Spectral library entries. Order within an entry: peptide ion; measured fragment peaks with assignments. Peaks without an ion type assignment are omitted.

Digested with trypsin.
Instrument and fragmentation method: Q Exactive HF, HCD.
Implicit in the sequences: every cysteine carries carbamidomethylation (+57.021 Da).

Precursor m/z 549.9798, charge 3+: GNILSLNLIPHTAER
(155.0454,7.4) "b(2)-NH3"
(172.0720,35.3) "b(2)"
(175.1201,5.7) "y(1)"
(230.1149,10.2) "y(4)-NH3^2+"
(257.1614,6.5) "a(3)"
(285.1566,20.8) "b(3)"
(307.1563,3.9) "y(5)^2+"
(315.1679,13.4) "internal SLN"
(341.2196,8.0) "internal NIL"
(355.6825,6.3) "y(6)^2+"
(412.2271,2.6) "y(7)^2+"
(428.2521,16.0) "internal NILS"
(476.2456,3.9) "y(4)"
(613.3055,3.5) "y(5)"
(625.8533,2.5) "y(11)^2+"
(682.3893,2.9) "y(12)^2+"
(710.3594,100.0) "y(6)"
(823.4463,14.7) "y(7)"
(936.5350,4.8) "y(8)"
(1050.5699,8.6) "y(9)"
Estimated confidence: near certain